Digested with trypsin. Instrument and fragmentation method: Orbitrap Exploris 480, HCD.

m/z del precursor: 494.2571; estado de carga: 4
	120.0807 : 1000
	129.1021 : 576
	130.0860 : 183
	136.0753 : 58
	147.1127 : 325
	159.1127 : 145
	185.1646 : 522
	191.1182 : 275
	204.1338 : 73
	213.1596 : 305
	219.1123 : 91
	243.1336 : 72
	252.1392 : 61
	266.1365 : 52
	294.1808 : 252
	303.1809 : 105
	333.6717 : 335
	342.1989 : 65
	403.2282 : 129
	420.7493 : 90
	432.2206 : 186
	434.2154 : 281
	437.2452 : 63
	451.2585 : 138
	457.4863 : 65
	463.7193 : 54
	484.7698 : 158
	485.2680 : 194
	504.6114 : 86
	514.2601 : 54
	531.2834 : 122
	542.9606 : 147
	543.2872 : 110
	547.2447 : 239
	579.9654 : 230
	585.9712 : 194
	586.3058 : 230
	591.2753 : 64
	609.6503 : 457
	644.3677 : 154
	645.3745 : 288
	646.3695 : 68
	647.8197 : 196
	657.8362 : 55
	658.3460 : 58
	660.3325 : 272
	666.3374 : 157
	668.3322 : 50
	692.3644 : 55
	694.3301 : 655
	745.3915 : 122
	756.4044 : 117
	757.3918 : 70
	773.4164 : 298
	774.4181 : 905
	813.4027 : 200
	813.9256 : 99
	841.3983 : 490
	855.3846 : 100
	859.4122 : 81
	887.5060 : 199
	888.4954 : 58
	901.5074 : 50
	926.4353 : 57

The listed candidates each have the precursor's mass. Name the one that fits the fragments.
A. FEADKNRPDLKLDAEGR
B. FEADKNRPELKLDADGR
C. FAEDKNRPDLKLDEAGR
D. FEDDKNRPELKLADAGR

Result: C, FAEDKNRPDLKLDEAGR.

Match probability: 99%
Interpreted peaks: 303.1809 -> y3 +AGR; 432.2206 -> y4 +E; 547.2447 -> y5 +D; 660.3325 -> y6 +L; 901.5074 -> y8 +LK; 451.2585 -> y8++; 692.3644 -> y12++; 756.4044 -> y13++ +K; 504.6114 -> y13+++; 813.9256 -> y14++ +D; 542.9606 -> y14+++; 585.9712 -> y15+++ +E; 609.6503 -> y16+++ +A; 457.4863 -> y16++++; 219.1123 -> b2 +FA; 591.2753 -> b5 +EDK; 657.8362 -> b11++; 191.1182 -> a2; 120.0807 -> imm F; 586.3058 -> y15+++ M+1
Likely co-fragmented peptide: VLELQAQGK [z=2] - 147.1127 -> y1; 204.1338 -> y2; 213.1596 -> b2; 342.1989 -> b3; 403.2282 -> y4; 531.2834 -> y5; 644.3677 -> y6; 773.4164 -> y7